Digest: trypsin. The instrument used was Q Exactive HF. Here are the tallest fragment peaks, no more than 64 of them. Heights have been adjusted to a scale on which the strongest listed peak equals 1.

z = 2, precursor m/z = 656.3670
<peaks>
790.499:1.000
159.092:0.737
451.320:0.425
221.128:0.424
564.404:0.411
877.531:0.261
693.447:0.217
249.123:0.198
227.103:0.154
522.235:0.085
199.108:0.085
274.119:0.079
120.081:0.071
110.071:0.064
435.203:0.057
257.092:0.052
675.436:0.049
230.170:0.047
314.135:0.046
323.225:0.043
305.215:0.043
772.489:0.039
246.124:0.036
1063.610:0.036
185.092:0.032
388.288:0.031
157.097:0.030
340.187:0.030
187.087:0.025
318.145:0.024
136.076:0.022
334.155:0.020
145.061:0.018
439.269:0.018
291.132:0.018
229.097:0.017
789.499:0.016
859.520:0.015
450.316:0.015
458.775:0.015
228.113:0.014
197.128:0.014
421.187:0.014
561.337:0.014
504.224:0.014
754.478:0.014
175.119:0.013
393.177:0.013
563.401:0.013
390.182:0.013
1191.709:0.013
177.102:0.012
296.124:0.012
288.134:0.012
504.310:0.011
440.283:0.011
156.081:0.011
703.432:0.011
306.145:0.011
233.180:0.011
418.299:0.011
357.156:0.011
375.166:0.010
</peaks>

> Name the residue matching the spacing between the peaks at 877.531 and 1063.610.
They sit 186.079 apart, and that matches tryptophan (W) (residue mass 186.079).

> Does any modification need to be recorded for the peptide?
Yes, report a TMTpro tag on K8.

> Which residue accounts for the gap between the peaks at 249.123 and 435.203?
gap=186.080; residue=tryptophan (W); residue mass=186.079

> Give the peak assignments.
451.32,y1 +K(+304.21)
564.40,y2 +L
693.45,y3 +E
790.50,y4 +P
877.53,y5 +S
439.27,y5^2
1063.61,y6 +W
249.12,b2 +TF
435.20,b3 +W
522.24,b4 +S
675.44,y3-H2O
772.49,y4-H2O
859.52,y5-H2O
504.22,b4-H2O
221.13,a2
157.10,int(SP-CO)
185.09,int(SP)
199.11,int(PE-CO)
227.10,int(PE)
246.12,int(WS-CO)
274.12,int(WS)
296.12,int(SPE-H2O)
314.14,int(SPE)
334.16,int(FW)
340.19,int(PEL)
421.19,int(FWS)
120.08,imm(F)
159.09,imm(W)
305.22,whole tag

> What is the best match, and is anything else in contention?
TFWSPELK(+304.21)
Conf.: 99%

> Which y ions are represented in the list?
y1, y2, y3, y4, y5 and y6.

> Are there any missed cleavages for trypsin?
Count: 0.

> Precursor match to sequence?
We calculate m/z 656.3670, so the error is -0.1 ppm.

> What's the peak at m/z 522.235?
The annotation at m/z 522.235 is b4, which stands for the first 4 residues (TFWS), charge 1+.